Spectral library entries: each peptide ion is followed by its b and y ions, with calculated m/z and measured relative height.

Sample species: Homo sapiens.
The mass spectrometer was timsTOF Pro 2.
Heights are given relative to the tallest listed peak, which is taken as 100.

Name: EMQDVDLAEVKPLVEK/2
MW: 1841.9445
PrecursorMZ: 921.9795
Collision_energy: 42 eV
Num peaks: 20
375.224 61 y3
389.149 41 b3
488.308 39 y4
504.176 41 b4
585.361 100 y5
603.244 43 b5
713.456 58 y6
718.271 58 b6
812.524 99 y7
831.355 18 b7
902.392 51 b8
941.567 42 y8
1012.604 24 y9
1031.435 34 b9
1125.688 32 y10
1130.503 19 b10
1240.715 40 y11
1339.783 8 y12
1454.810 41 y13
1567.804 12 b14

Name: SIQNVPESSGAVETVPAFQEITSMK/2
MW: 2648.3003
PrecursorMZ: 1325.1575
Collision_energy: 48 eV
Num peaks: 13
443.225 63 b4
466.233 66 y4
542.293 61 b5
708.360 56 y6
768.389 47 b7
836.418 100 y7
999.474 59 b10
1054.524 83 y9
1070.511 33 b11
1151.577 37 y10
1351.693 41 y12
1480.735 16 y13
1498.738 33 b15

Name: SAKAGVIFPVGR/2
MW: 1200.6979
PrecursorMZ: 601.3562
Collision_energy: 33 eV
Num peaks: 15
287.171 5 b3
358.208 62 b4
415.230 27 b5
428.262 28 y4
514.298 72 b6
575.330 46 y5
627.382 45 b7
688.414 94 y6
774.451 13 b8
787.482 40 y7
844.504 88 y8
915.541 100 y9
970.572 12 b10
1043.636 18 y10
1114.673 5 y11

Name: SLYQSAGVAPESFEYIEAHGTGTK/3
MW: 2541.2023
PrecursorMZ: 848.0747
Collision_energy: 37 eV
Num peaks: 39
248.160 3 y2
305.182 5 y3
364.187 24 b3
406.230 5 y4
457.241 4 y9++
463.251 10 y5
492.245 33 b4
538.772 9 y10++
579.277 17 b5
600.310 4 y6
603.293 15 y11++
650.314 23 b6
671.347 20 y7
676.828 6 y12++
707.336 10 b7
720.344 7 y13++
784.865 6 y14++
800.390 26 y8
806.404 22 b8
833.391 76 y15++
868.910 86 y16++
877.441 10 b9
913.474 14 y9
918.444 14 y17++
946.955 85 y18++
974.494 6 b10
982.473 40 y19++
1025.990 100 y20++
1068.997 7 b20++
1076.537 16 y10
1090.019 34 y21++
1119.521 5 b21++
1171.550 7 y22++
1205.580 6 y11
1352.648 5 y12
1439.680 1 y13
1466.680 4 b14
1568.723 8 y14
1665.776 3 y15

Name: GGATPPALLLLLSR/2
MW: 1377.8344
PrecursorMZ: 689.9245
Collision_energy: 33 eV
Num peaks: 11
287.135 32 b4
488.319 76 y4
601.403 45 y5
665.362 40 b8
714.487 24 y6
778.446 41 b9
827.571 53 y7
898.608 48 y8
995.661 48 y9
1092.714 100 y10
1204.730 43 b13

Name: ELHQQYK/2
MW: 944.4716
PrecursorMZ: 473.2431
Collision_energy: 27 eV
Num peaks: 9
243.134 60 b2
380.193 55 b3
438.235 64 y3
508.251 63 b4
566.293 52 y4
636.310 85 b5
703.352 100 y5
799.373 63 b6
816.436 33 y6

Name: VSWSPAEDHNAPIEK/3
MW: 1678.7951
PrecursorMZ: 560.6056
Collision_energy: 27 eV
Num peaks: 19
373.187 4 b3
389.239 18 y3
460.219 9 b4
462.233 22 y8++
486.292 17 y4
505.222 6 b9++
557.329 10 y5
610.799 100 y11++
654.315 83 y12++
671.372 11 y6
747.355 58 y13++
767.352 6 b14++
790.871 86 y14++
808.431 11 y7
923.458 13 y8
1009.437 11 b9
1123.538 6 y10
1220.591 10 y11
1307.623 10 y12